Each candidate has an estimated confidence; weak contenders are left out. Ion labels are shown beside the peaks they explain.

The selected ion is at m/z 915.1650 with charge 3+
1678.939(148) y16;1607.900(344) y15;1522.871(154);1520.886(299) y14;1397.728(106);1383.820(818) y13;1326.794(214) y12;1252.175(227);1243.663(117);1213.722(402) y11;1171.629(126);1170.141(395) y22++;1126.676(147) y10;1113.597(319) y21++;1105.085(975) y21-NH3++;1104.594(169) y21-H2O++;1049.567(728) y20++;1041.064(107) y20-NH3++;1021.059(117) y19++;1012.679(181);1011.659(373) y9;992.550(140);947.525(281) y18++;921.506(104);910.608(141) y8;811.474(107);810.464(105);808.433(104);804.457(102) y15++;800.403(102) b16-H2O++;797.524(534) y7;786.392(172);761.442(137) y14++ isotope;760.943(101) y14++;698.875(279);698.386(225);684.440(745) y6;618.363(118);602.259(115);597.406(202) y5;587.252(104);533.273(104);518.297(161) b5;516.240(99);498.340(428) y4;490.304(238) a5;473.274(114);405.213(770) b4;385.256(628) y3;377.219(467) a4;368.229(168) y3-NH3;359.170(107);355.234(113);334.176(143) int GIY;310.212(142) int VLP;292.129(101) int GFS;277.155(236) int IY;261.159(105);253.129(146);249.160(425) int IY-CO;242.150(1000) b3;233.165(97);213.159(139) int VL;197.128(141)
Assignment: AGIYIQGFSQASHGLSDTLLSVLPIR
Match probability: 0.99
Monoisotopic mass: 2742.4705 Da | Matched intensity: 79% | Cleavages seen: 20 of 25 | Order taken from the database: A1-I3, S9-Q10, P24-R26

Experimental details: Protein digestion was performed with trypsin. Instrument: Q Exactive.